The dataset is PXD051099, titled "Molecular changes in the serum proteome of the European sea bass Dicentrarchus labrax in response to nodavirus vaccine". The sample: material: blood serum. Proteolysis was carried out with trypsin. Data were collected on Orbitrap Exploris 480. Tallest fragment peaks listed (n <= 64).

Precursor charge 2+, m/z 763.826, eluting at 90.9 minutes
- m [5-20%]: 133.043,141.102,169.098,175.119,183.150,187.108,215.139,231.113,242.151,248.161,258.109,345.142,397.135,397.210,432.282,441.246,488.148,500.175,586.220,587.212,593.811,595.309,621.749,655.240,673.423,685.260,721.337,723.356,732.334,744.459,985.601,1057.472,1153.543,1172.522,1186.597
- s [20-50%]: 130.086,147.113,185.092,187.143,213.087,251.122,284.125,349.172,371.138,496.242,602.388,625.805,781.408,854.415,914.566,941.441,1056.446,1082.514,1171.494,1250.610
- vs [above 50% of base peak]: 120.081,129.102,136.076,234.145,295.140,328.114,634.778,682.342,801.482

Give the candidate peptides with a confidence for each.
(-17.03)-QFPDDC(+57.02)VSVFDSK
P(correct): 0.99

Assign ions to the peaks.
immonium F 120.081, y1-H2O 129.102, y1-NH3 130.086, immonium C(cam) 133.043, y1 147.113, a2 231.113, y2 234.145, internal PDD 328.114, y3 349.172, internal PDDC(+57.02) 488.148, y4 496.242, b5 586.220, internal PDDC(+57.02)V 587.212, y5 595.309, y11(2+) 634.778, y6 682.342, y7 781.408, y8 941.441, y10 1171.494